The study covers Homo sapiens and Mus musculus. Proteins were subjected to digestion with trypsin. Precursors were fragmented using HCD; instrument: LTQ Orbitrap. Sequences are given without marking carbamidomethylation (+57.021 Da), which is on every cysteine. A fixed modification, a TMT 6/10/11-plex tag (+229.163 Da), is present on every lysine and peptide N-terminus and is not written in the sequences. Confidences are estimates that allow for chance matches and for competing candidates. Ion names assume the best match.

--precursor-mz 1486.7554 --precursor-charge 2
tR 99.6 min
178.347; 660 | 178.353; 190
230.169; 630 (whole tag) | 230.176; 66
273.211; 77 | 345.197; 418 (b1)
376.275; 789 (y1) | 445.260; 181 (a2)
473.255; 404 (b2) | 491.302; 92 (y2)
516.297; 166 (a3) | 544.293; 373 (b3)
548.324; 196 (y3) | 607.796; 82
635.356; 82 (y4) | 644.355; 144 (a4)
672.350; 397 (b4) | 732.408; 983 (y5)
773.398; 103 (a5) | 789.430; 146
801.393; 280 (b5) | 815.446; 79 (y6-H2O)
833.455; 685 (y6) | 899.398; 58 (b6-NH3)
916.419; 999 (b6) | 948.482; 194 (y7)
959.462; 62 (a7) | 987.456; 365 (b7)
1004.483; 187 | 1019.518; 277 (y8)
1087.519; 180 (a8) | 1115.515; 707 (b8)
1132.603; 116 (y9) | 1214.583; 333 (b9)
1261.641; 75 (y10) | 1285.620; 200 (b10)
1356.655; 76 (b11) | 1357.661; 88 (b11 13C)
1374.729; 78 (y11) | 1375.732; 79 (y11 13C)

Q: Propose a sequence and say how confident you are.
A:
#1 DQAQEDAQVAAEILEIADTPSGDK | 99%